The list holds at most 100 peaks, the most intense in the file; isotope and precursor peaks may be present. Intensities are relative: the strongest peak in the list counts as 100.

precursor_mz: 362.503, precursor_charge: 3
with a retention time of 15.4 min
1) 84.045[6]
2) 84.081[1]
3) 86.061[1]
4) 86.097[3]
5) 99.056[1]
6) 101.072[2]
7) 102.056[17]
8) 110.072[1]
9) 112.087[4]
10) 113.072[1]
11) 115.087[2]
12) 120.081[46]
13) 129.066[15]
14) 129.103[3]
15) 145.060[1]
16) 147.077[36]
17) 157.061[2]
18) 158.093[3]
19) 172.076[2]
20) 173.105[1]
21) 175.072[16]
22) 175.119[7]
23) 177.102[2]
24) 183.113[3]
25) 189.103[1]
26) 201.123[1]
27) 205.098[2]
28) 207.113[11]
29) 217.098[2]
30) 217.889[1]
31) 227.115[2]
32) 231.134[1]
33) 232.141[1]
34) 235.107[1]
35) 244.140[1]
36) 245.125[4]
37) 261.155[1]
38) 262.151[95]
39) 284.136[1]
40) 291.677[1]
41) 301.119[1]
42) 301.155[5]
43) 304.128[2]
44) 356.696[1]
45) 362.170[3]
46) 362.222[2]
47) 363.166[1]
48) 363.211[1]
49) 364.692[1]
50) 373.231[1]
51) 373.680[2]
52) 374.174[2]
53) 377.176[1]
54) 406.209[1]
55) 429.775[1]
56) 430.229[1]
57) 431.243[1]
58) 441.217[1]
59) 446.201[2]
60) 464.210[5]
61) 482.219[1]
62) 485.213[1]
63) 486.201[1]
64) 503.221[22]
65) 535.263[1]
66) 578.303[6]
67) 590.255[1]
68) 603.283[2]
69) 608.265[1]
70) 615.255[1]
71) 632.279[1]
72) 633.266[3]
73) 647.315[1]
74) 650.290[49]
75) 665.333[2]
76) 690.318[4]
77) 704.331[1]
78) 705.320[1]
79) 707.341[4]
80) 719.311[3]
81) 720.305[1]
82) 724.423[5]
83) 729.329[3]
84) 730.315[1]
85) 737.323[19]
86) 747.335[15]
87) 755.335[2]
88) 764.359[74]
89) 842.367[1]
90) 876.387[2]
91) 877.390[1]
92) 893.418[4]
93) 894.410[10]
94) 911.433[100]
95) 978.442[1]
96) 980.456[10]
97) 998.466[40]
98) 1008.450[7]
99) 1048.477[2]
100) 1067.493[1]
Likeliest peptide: SSFGSRSDSR
Match confidence: almost certain
Modifications: none
Calculated mass: 1084.4897 Da
Bond coverage: 8 of 9
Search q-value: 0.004
From protein: ATP-dependent RNA helicase DDX3X (DDX3X, O00571)
Species: Homo sapiens
Observed mass: 1084.487 Da
Interpreted peaks: 112.087: immonium R-NH3 | 120.081: immonium F | 145.060: internal GS | 147.077: a2 | 157.061: b2-H2O | 158.093: y1-NH3 | 175.072: b2 | 175.119: y1 | 177.102: internal FG-CO | 205.098: internal FG | 207.113: internal SF-CO | 217.098: internal SF-H2O | 235.107: internal SF | 244.140: y2-H2O | 245.125: y2-NH3 | 262.151: y2 | 304.128: b3-H2O | 373.680: y7-H2O 2+ | 374.174: y7-NH3 2+ | 377.176: y3 | 446.201: y4-H2O | 464.210: y4 | 603.283: y5-NH3 | 690.318: y6-NH3 | 707.341: y6 | 747.335: y7-NH3 | 764.359: y7 | 893.418: y8-H2O | 894.410: y8-NH3 | 911.433: y8 | 980.456: y9-H2O | 998.466: y9

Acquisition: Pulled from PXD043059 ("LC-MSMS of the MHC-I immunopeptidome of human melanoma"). Organism: Homo sapiens. Experimental condition: extract: MHC class I immunoprecipitated peptides. The spectra come from peptides that were not subjected to protease digestion. For these measurements the instrument was orbitrap.